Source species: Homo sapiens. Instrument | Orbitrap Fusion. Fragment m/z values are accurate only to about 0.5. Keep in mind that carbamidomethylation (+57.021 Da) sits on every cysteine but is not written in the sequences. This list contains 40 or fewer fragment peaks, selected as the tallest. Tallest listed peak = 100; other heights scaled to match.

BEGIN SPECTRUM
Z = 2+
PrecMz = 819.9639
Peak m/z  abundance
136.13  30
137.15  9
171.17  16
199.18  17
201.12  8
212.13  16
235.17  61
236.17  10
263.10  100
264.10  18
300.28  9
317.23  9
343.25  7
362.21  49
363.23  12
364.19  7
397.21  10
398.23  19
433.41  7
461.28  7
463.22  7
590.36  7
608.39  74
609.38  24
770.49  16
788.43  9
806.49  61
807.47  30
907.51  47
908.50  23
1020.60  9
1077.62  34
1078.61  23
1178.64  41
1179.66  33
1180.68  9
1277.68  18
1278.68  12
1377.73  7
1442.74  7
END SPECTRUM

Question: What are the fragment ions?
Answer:
- b2, 263.10
- y6, 608.39
- y8, 806.49
- a2, 235.17
- b3, 362.21
- y9, 907.51
- y12, 1178.64
- y11, 1077.62
- y12 isotope, 1179.66
- y8 isotope, 807.47
- y6 isotope, 609.38
- y9 isotope, 908.50
- y11 isotope, 1078.61
- y4, 398.23
- y13, 1277.68
- y2, 212.13
- b3 isotope, 363.23
- y13 isotope, 1278.68
- y10, 1020.60
- y8-H2O, 788.43
- y6-H2O, 590.36
- a4, 433.41
- b4, 461.28

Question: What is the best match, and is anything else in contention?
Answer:
* YVVVTGITPTPLGEGK[+8.0142] - near certain

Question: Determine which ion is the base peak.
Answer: m/z 263.10 represents b2, namely the first 2 residues (YV), charge 1+.

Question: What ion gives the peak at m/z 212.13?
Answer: The identity of the m/z 212.13 peak is y2: the last 2 residues (GK), charge 1+.